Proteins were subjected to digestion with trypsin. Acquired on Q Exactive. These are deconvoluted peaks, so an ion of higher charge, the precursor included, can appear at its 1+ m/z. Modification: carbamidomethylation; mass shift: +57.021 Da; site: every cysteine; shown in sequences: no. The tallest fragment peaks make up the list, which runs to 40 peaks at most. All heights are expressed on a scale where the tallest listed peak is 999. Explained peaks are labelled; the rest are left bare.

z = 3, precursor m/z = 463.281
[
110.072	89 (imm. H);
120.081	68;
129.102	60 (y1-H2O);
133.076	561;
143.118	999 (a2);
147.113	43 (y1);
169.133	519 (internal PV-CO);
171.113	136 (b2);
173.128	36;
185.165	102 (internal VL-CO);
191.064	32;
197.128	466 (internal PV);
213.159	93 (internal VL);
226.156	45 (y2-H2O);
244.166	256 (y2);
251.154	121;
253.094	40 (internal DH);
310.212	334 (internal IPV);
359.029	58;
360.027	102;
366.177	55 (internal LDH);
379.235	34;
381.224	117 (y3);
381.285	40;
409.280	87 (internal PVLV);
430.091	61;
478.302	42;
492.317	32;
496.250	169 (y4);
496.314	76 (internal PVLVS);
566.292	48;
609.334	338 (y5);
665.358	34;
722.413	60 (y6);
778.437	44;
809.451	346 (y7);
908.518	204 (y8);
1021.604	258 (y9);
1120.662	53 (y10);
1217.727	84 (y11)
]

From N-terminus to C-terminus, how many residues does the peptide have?
It contains 13 residues.

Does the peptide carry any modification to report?
No reportable modification.

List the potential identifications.
GIPVLVSLLDHPK (99%)

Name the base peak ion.
The ion observed at m/z 143.118 is a2. It represents the first 2 residues (GI), charge 1+, minus CO.

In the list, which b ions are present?
b2.

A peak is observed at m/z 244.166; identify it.
The identity of the m/z 244.166 peak is y2: the last 2 residues (PK), charge 1+.